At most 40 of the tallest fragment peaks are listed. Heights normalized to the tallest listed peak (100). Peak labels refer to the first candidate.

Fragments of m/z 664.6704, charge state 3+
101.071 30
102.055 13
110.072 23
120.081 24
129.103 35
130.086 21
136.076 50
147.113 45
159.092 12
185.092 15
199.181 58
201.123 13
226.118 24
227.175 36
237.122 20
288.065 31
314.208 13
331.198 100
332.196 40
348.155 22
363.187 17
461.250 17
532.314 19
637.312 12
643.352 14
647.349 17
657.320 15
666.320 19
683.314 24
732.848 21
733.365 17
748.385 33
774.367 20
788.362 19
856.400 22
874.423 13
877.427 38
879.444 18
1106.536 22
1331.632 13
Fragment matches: imm. Q (101.071), imm. E (102.055), y1-18 (129.103), y1-17 (130.086), imm. Y (136.076), y1 (147.113), internal-SP (185.092), a2 (199.181), internal-LS (201.123), internal-PQ (226.118), b2 (227.175), b3 (314.208), y3 (332.196), internal-SPY (348.155), y5 (532.314), b6-18 (643.352), y12-18(2+) (657.320), y12(2+) (666.320), y7 (748.385), y8 (877.427), y10 (1106.536), y12 (1331.632)
Candidate: LLSPYSPQTQETDSIGQK 99%
PTMs: none | Error: +2.3 ppm | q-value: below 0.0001 | Protein match: Disco-interacting protein 2 homolog B (Dip2b, Q3UH60) | Order not fixed by the main ion series: P4-S6, P7-Q8, T9-Q10, T12-D13, S14-I15, G16-Q17

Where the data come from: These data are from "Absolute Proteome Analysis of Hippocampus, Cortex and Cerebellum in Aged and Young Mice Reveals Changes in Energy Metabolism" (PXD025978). Source organism: Mus musculus. Sample conditions: strain: C57BL/10J; extract: SDS lysate, MED FASP LysC and trypsin digest. Cleavage enzyme: trypsin. Instrument = Q Exactive HF; fragmentation = HCD.